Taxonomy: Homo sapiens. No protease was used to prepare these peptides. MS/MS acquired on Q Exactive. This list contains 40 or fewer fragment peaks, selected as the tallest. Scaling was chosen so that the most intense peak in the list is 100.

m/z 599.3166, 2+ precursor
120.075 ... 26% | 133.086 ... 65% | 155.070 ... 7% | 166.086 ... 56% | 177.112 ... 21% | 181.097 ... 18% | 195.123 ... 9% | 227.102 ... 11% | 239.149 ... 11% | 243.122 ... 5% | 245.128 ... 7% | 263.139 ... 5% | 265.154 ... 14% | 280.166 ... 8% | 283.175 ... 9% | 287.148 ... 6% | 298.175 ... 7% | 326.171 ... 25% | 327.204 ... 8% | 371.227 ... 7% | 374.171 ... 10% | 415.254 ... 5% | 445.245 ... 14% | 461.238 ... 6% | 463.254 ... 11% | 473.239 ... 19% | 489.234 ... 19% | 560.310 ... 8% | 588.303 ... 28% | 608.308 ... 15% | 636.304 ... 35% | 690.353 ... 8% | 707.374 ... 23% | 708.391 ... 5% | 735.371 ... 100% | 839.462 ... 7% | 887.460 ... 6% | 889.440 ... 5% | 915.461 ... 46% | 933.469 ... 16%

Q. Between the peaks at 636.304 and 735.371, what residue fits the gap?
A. The gap amounts to 99.067; the matching residue is valine (V) at residue mass 99.068.

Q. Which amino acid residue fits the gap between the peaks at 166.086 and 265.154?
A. The distance between the peaks is 99.068, which fits the residue mass of valine (V), 99.068.

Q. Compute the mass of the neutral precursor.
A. 1196.619 Da. Working: subtract the proton mass 1.00728 from the m/z, then multiply by 2.

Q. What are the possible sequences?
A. FPEVYVPTVF
Est. probability: 99%

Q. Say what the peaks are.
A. 166.09 y1, 227.10 internal PE, 245.13 b2, 263.14 internal VY, 265.15 y2, 280.17 internal VPT-18, 298.18 internal VPT, 326.17 internal PEV, 374.17 b3, 445.25 y4-18, 461.24 internal YVPT, 463.25 y4, 473.24 b4, 489.23 internal PEVY, 588.30 internal PEVYV, 608.31 a5, 636.30 b5, 707.37 y6-18, 735.37 b6, 915.46 b8-18, 933.47 b8